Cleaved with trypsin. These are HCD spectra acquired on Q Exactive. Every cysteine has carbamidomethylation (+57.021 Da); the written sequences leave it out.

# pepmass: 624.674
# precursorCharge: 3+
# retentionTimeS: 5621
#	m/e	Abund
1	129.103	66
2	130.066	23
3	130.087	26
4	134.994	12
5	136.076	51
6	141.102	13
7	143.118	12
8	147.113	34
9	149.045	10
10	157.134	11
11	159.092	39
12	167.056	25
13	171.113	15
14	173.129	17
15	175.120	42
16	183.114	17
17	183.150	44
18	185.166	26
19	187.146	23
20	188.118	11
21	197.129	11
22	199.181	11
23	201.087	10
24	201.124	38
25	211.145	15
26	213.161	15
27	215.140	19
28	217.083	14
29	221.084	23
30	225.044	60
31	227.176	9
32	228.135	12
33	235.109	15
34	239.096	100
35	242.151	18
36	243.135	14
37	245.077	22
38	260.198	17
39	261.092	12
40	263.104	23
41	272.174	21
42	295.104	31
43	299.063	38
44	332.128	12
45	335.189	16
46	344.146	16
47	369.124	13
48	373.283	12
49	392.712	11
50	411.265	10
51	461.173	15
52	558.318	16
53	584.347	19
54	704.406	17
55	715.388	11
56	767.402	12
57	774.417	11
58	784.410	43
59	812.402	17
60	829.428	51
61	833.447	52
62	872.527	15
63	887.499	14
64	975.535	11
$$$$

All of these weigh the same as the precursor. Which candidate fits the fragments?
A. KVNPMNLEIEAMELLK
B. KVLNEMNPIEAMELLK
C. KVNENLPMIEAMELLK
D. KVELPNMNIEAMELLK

The peptide is KVLNEMNPIEAMELLK (B). Totals of matched b and y ions: 6 for A, 9 for B, 6 for C and 6 for D.

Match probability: 0.99
Peaks accounted for:
- 129.103: y1-H2O
- 130.087: y1-NH3
- 147.113: y1
- 187.146: y3(2+)
- 211.145: b2-NH3
- 260.198: y2
- 332.128: int EAM
- 373.283: y3
- 461.173: int EAME
- 584.347: b5
- 704.406: y6
- 715.388: b6
- 812.402: b7-NH3
- 829.428: b7
- 833.447: y7